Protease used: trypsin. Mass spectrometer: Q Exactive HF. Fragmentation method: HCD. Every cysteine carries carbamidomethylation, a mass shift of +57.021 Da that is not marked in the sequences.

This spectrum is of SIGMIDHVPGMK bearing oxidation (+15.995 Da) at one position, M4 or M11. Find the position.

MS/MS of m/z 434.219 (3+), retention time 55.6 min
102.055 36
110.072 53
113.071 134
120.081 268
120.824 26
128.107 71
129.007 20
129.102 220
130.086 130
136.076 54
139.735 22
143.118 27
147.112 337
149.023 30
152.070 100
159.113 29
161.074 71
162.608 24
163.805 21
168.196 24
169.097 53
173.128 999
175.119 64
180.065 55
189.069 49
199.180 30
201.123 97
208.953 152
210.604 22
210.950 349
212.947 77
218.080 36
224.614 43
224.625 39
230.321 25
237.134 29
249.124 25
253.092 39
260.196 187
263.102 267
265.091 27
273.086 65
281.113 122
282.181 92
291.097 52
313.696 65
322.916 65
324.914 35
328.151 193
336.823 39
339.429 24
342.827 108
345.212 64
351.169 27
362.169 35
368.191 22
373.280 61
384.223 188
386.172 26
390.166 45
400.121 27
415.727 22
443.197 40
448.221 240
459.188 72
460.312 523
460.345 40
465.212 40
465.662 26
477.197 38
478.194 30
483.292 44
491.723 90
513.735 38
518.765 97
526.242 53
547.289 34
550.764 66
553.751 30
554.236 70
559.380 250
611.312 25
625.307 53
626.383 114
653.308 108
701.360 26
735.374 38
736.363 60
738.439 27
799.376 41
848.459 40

Putting the modification on M11 matches y4²⁺ at 224.614, y4 at 448.221 and y7 at 799.376; putting it on M4 does not. The peptide is SIGMIDHVPGM(ox)K, with the modification on M11.

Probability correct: 0.99
Fragment matches:
173.128	a2
147.112	y1
448.221	y4
129.102	y1-H2O
384.223	y4-CH4SO
130.086	y1-NH3
518.765	y10-CH4SO²⁺
201.123	b2
550.764	y10²⁺
110.072	imm H
483.292	y5-CH4SO
224.614	y4²⁺
799.376	y7
848.459	y8-CH4SO
513.735	y9-NH3²⁺
735.374	y7-CH4SO
547.289	y5
351.169	y3